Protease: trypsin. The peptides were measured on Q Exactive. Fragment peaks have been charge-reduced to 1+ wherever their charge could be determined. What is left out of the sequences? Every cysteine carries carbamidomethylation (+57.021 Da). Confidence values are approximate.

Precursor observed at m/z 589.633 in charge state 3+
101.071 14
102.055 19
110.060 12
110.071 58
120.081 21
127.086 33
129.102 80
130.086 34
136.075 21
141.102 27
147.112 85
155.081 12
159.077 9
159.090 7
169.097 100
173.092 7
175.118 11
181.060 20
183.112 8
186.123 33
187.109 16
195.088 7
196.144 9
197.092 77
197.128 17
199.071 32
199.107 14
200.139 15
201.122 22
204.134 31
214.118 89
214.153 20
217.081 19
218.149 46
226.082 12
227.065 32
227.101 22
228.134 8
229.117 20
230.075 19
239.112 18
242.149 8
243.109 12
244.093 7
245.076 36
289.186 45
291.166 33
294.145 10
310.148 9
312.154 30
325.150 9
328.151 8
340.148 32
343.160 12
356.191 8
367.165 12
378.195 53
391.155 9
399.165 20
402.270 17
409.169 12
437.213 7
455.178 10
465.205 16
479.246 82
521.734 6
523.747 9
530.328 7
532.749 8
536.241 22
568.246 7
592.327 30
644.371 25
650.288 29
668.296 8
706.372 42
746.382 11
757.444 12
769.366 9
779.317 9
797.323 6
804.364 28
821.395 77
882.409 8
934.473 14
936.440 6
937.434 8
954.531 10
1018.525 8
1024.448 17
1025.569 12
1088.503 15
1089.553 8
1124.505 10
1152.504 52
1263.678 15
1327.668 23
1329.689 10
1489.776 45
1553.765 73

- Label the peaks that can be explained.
  101.071 imm(Q), 102.055 imm(E), 110.071 imm(H), 129.102 y1-H2O, 130.086 y1-NH3, 147.112 y1, 186.123 a2, 197.092 b2-NH3, 200.139 y2-H2O, 201.122 y2-NH3, 214.118 b2, 218.149 y2, 289.186 y3, 294.145 b3-NH3, 310.148 int. THA, 328.151 int. PET, 356.191 int. LNQ, 402.270 y4, 465.205 int. PETH, 530.328 y5, 536.241 int. PETHA, 644.371 y6, 650.288 int. PETHAN, 954.531 y9-CH4SO, 1018.525 y9, 1025.569 y10-CH4SO, 1263.678 y12-CH4SO, 1327.668 y12, 1489.776 y14-CH4SO, 1553.765 y14

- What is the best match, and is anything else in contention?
  VNPETHANM(ox)LNQLAAK 98%

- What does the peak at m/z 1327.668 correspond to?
  Peak m/z 1327.668 -> y12: the last 12 residues (THANMLNQLAAK), charge 1+.